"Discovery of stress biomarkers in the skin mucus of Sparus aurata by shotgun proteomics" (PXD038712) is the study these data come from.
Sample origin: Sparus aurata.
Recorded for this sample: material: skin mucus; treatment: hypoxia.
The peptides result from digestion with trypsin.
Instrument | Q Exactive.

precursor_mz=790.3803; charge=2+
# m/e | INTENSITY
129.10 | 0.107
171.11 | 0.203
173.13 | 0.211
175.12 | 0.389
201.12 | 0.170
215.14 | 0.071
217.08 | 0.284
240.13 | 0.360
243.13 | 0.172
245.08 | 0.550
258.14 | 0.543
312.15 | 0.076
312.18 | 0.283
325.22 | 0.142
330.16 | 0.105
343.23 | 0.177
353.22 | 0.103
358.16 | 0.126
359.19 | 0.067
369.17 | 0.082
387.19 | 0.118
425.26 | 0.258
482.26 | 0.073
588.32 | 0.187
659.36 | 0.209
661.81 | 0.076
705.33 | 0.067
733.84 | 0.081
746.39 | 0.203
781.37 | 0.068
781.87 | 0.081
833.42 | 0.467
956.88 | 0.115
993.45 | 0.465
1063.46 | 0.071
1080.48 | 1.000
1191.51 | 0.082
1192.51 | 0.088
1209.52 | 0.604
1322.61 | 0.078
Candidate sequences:
1. LGSLESC[Carbamidomethyl]SSAYLHR [firm]
Formula: C66H106N20O23S | Precursor mass error: +0.0 ppm | Backbone bonds with an ion: 13 of 13 | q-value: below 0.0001 | From protein: Desmoplakin b (LOC115591463, A0A671W225) | Location: 848-861 | Taxon: Sparus aurata | Measured neutral mass: 1578.746 Da | Order not fixed by the main ion series: none
Fragment ions: 171.11 b2; 173.13 int SL-CO; 175.12 y1; 201.12 int SL; 215.14 int LE-CO; 217.08 int ES; 240.13 b3-H2O; 243.13 int LE; 258.14 b3; 312.15 int SLE-H2O; 312.18 y2; 330.16 int SLE; 353.22 b4-H2O; 387.19 int GSLE; 425.26 y3; 482.26 b5-H2O; 588.32 y4; 659.36 y5; 661.81 y11(2+); 705.33 y12(2+); 733.84 y13(2+); 746.39 y6; 781.37 parent-H2O(2+); 781.87 parent-H2O(2+)+i; 833.42 y7; 993.45 y8; 1063.46 y9-NH3; 1080.48 y9; 1191.51 y10-H2O; 1192.51 y10-H2O+i; 1209.52 y10; 1322.61 y11